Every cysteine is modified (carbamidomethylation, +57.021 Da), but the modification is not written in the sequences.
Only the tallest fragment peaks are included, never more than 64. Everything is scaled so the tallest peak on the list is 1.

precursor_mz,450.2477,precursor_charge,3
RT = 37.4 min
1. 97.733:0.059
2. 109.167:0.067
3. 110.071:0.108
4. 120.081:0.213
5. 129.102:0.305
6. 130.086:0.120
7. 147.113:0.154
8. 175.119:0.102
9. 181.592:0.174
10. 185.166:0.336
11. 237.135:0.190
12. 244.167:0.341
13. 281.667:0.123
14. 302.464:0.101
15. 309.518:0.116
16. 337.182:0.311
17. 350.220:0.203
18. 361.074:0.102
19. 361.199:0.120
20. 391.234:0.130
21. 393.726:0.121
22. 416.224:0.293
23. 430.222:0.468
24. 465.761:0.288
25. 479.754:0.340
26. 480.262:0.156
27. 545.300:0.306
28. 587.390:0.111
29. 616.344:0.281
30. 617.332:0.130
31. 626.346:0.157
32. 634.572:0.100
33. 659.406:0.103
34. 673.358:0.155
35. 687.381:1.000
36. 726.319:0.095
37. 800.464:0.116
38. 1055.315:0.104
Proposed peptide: PGRPHQWVFPK
Probability: 99%
Close rivals: -
Modifications: none; Precursor error: +0.9 ppm; Share of listed intensity explained: 40%; Cleavages seen: 7 of 10; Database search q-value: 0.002; Protein: E3 ubiquitin-protein ligase RNF213 (RNF213, Q63HN8); Location: 4298-4308; Protein's organism: Homo sapiens; Neutral mass: 1347.721 Da; Residues whose order the peaks leave open: G2-H5
Annotated peaks:
1. 97.733:0.059 (unknown)
2. 109.167:0.067 (unknown)
3. 110.071:0.108 (immonium H)
4. 120.081:0.213 (immonium F)
5. 129.102:0.305 (y1-H2O)
6. 130.086:0.120 (y1-NH3)
7. 147.113:0.154 (y1)
8. 175.119:0.102 (unknown)
9. 181.592:0.174 (unknown)
10. 185.166:0.336 (unknown)
11. 237.135:0.190 (unknown)
12. 244.167:0.341 (y2)
13. 281.667:0.123 (unknown)
14. 302.464:0.101 (unknown)
15. 309.518:0.116 (unknown)
16. 337.182:0.311 (b6++)
17. 350.220:0.203 (unknown)
18. 361.074:0.102 (unknown)
19. 361.199:0.120 (unknown)
20. 391.234:0.130 (y3)
21. 393.726:0.121 (unknown)
22. 416.224:0.293 (unknown)
23. 430.222:0.468 (b7++)
24. 465.761:0.288 (unknown)
25. 479.754:0.340 (b8++)
26. 480.262:0.156 (unknown)
27. 545.300:0.306 (b5)
28. 587.390:0.111 (unknown)
29. 616.344:0.281 (unknown)
30. 617.332:0.130 (unknown)
31. 626.346:0.157 (y10++)
32. 634.572:0.100 (unknown)
33. 659.406:0.103 (unknown)
34. 673.358:0.155 (b6)
35. 687.381:1.000 (unknown)
36. 726.319:0.095 (unknown)
37. 800.464:0.116 (unknown)
38. 1055.315:0.104 (unknown)

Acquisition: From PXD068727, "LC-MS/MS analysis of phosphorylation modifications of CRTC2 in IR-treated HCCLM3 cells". The specimen is from Homo sapiens. Sample details: strain: HCCLM3; material: cells; treatment: ionizing irradiation; extract: CRTC2 pull-down, tryptic digest. The proteins had been digested by trypsin. The fragmentation method was HCD, and the measurements were made on Orbitrap Eclipse.